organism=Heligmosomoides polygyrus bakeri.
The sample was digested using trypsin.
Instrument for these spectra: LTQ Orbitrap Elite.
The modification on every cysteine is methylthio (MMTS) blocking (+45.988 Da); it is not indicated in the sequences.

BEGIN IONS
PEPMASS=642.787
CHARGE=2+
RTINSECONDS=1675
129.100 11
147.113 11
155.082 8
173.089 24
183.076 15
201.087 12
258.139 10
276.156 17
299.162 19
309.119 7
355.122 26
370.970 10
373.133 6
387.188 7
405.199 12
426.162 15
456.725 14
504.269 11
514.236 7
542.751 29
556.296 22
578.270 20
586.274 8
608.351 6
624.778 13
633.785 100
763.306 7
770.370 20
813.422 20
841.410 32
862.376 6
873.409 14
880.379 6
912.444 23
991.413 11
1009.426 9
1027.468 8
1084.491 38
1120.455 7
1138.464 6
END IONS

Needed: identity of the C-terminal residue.
Lysine, symbol K.

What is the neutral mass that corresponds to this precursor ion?
(m/z − 1.00728) × 2 = 1283.559 Da.

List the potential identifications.
EAGDAAEHVEEK (very strong)

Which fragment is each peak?
m/z 147.11: y1
m/z 173.09: a2
m/z 183.08: b2-H2O
m/z 201.09: b2
m/z 276.16: y2
m/z 355.12: b4-H2O
m/z 373.13: b4
m/z 387.19: y3-H2O
m/z 405.20: y3
m/z 426.16: b5-H2O
m/z 456.73: y8++
m/z 504.27: y4
m/z 514.24: y9++
m/z 542.75: y10++
m/z 578.27: y11++
m/z 633.79: precursor-H2O++
m/z 763.31: b8-H2O
m/z 770.37: y6
m/z 841.41: y7
m/z 862.38: b9-H2O
m/z 880.38: b9
m/z 912.44: y8
m/z 991.41: b10-H2O
m/z 1009.43: b10
m/z 1027.47: y9
m/z 1084.49: y10
m/z 1120.46: b11-H2O
m/z 1138.46: b11